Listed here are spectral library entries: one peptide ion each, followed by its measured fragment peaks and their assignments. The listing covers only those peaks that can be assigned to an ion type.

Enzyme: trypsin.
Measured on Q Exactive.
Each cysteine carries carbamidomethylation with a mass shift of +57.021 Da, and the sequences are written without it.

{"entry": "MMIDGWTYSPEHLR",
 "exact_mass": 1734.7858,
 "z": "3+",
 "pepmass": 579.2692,
 "mz_values": [104.053, 110.072, 136.076, 159.091, 175.118, 235.093, 263.087, 288.202, 425.262, 651.355, 738.389, 901.449, 1002.498],
 "intensity_values": [330, 112, 999, 361, 190, 258, 109, 71, 144, 294, 320, 294, 312],
 "ion": ["immonium M", "immonium H", "immonium Y", "immonium W", "y(1)", "a(2)", "b(2)", "y(2)", "y(3)", "y(5)", "y(6)", "y(7)", "y(8)"]}
Certainty: high

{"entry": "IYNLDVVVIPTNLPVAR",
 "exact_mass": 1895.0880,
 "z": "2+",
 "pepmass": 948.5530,
 "mz_values": [136.076, 175.119, 199.108, 200.138, 215.103, 228.134, 249.159, 277.155, 278.114, 313.151, 314.169, 328.188, 391.198, 425.251, 426.234, 442.281, 817.437, 867.507, 980.584, 1079.660, 1178.731, 1277.782],
 "intensity_values": [259, 97, 20, 25, 35, 116, 135, 140, 116, 28, 27, 27, 183, 39, 31, 79, 32, 999, 449, 373, 256, 214],
 "ion": ["immonium Y", "y(1)", "int. PT", "int. NL-CO", "int. DV", "int. NL", "a(2)", "b(2)", "int. YN", "int. PTN", "int. DVV", "int. LDV", "b(3)", "y(4)-NH3", "int. IPTN", "y(4)", "b(7)", "y(8)", "y(9)", "y(10)", "y(11)", "y(12)"]}
Certainty: high

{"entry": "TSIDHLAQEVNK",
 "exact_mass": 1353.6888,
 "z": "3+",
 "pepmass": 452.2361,
 "mz_values": [101.070, 102.055, 110.071, 129.102, 130.086, 147.112, 161.092, 171.077, 189.086, 244.128, 261.155, 329.146, 360.222, 366.176, 437.214, 469.755, 489.264, 527.273, 554.252, 617.324, 688.359, 801.445],
 "intensity_values": [173, 146, 687, 999, 366, 428, 469, 39, 149, 115, 322, 57, 79, 376, 38, 67, 43, 55, 45, 60, 280, 84],
 "ion": ["immonium Q", "immonium E", "immonium H", "y(1)-H2O", "y(1)-NH3", "y(1)", "a(2)", "b(2)-H2O", "b(2)", "y(2)-NH3", "y(2)", "int. AQE", "y(3)", "int. IDH", "int. DHLA", "y(8)^2", "y(4)", "y(9)^2", "b(5)", "y(5)", "y(6)", "y(7)"]}
Certainty: high

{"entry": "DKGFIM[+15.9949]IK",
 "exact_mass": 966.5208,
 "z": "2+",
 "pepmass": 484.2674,
 "mz_values": [104.053, 120.081, 129.102, 130.086, 147.113, 226.118, 227.102, 244.129, 260.195, 283.139, 318.180, 343.234, 407.231, 426.755, 456.318, 465.215, 520.316, 603.385, 660.407, 667.382, 724.403],
 "intensity_values": [69, 105, 999, 138, 195, 181, 77, 26, 61, 18, 115, 87, 73, 19, 40, 124, 50, 37, 368, 20, 193],
 "ion": ["immonium M", "immonium F", "y(1)-H2O", "y(1)-NH3", "y(1)", "b(2)-H2O", "b(2)-NH3", "b(2)", "y(2)", "b(3)-H2O", "int. GFI", "y(3)-CH4SO", "y(3)", "y(7)^2", "y(4)-CH4SO", "int. GFIM[+15.9949]", "y(4)", "y(5)-CH4SO", "y(6)-CH4SO", "y(5)", "y(6)"]}
Certainty: high